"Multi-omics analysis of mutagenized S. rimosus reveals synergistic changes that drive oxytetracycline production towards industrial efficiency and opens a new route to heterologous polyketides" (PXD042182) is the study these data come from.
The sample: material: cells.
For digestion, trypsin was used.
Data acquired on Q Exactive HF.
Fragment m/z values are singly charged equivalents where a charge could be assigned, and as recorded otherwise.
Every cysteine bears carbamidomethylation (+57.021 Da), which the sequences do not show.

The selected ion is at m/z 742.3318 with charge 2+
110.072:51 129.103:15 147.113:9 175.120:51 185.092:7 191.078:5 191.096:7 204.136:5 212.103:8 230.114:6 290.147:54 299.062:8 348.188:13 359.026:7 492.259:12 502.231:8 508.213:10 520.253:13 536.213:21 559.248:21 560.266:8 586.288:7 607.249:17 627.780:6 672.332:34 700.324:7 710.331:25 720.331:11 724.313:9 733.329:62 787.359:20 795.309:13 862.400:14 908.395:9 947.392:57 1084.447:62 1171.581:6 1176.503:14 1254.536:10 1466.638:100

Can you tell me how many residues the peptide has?
Residues: 13.

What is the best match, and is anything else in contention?
QTGLHCDLGPDDR, 99%

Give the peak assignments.
175.120 is y1; 290.147 is y2; 502.231 is y4; 559.248 is y5; 672.332 is y6; 787.359 is y7; 947.392 is y8; 1084.447 is y9; 627.780 is y11^2; 230.114 is b2; 212.103 is b2-18; 520.253 is b5-17; 795.309 is b7-17; 908.395 is b8-17; 1176.503 is b11-18; 733.329 is precursor-18^2; 110.072 is Imm-H

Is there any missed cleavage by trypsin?
No, none.

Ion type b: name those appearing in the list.
b2.

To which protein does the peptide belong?
Acetyl-coenzyme A synthetase (acsA4, A0ABY3ZBS0), residues 309 to 321.

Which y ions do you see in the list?
y1, y2, y4, y5, y6, y7, y8, y9 and y11.